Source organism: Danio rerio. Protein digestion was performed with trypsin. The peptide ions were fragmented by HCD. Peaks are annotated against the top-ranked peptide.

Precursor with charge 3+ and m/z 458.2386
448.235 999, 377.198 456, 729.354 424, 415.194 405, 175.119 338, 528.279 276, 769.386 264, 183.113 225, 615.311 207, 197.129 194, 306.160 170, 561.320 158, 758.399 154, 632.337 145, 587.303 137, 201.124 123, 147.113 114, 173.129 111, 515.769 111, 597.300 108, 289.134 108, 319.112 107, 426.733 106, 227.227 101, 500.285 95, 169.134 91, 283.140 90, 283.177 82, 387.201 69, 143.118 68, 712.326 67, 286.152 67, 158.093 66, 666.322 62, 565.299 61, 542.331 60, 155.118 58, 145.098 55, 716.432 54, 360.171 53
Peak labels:
448.235	y4
377.198	y3
729.354	b6
415.194	b3
175.119	y1
528.279	b4
183.113	int LS-H2O
615.311	b5
197.129	int T(-18.01)L
306.160	y2
561.320	y5
758.399	y7
201.124	int LS
173.129	int LS-CO
597.300	b5-H2O
289.134	y2-NH3
500.285	a4
169.134	int T(-18.01)L-CO
387.201	a3
712.326	b6-NH3
286.152	b2
158.093	y1-NH3
360.171	y3-NH3
What it could be: {"REELSNT(-18.01)LAAMR": "fairly high, 90%"}
Precursor mass error: +0.8 ppm
Intensity explained: 75%
Cleavages seen: 10 of 11
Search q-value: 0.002
Protein: Large ribosomal subunit protein eL36 (rpl36, Q6Q415)
Taxon: Danio rerio
Order not shown by the fragments: R1-E2